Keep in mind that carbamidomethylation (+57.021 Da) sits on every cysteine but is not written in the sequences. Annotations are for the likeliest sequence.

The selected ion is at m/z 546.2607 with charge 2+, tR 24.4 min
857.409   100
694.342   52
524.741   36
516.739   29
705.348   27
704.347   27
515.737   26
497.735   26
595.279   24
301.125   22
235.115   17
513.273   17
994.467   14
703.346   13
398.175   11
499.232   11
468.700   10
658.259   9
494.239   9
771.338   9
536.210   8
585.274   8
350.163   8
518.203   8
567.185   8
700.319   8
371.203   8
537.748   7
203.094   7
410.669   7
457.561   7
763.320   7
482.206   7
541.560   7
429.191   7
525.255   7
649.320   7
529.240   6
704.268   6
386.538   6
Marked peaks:
  235.115 b2
  301.125 int(HY)
  398.175 b3
  494.239 y4
  497.735 y8(2+)
  537.748 parent-NH3(2+)
  595.279 y5
  694.342 y6
  857.409 y7
  994.467 y8
Peptide call: PHYVTFDGR [0.99]
Monoisotopic mass: 1090.5196 Da; Matched intensity: 44%; Cleavages seen: 5 of 8; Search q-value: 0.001; Stretches of unproven order: F6-R9

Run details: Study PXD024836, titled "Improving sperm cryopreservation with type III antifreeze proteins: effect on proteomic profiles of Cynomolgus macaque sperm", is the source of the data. The protein sample was treated with trypsin for digestion. Recorded on timsTOF Pro.